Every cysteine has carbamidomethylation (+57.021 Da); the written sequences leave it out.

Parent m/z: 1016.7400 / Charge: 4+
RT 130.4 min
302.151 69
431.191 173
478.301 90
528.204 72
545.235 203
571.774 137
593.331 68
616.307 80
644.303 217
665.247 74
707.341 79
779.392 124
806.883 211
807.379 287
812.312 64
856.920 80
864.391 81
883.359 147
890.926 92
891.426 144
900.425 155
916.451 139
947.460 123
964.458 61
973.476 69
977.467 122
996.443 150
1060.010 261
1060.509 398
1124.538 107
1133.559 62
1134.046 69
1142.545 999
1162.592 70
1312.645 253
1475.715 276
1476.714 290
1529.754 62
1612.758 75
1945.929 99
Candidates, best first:
1. SFTDSKPHGPSSVGLDVSFPGFENVYGIPEHADDFALK 90%
Modified residues: none
Elemental formula: C185H267N45O59
Theoretical neutral mass: 4062.9276 Da
Error: +0.8 ppm
Share of listed intensity explained: 79%
Protein: Glucosidase II subunit alpha (MEDL_10364, A0A8S3QER1)
Precursor neutral mass: 4062.931 Da
Stretches of unproven order: S1-H8, G9-D16, V17-F19, P20-V25, G27-I28, P29-E30, A32-D33, F35-K38
Fragment matches: 478.30 (y4), 593.33 (y5), 779.39 (y7), 916.45 (y8), 1142.55 (y10), 571.77 (y10^2), 1312.65 (y12), 1475.72 (y13), 1060.01 (y19^2), 900.43 (b8), 1612.76 (b16), 806.88 (b16^2), 1945.93 (b19), 973.48 (b19^2), 1124.54 (y10-H2O), 890.93 (b18-H2O^2), 891.43 (b18-NH3^2), 964.46 (b19-H2O^2), 302.15 (internal-FPG), 431.19 (internal-PGFE), 545.24 (internal-PGFEN), 644.30 (internal-PGFENV), 807.38 (b16^2 isotope), 1060.51 (y19^2 isotope), 1476.71 (y13 isotope)

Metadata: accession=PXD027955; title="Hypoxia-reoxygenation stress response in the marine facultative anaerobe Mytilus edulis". The sample originates from Mytilus edulis. Sample details: material: digestive gland mitochondria; extract: phosphoprotein enrichment; treatment: hypoxia-reoxygenation (10 min anoxia, 15 min reoxygenation). The protease used was trypsin. The instrument used was Q Exactive.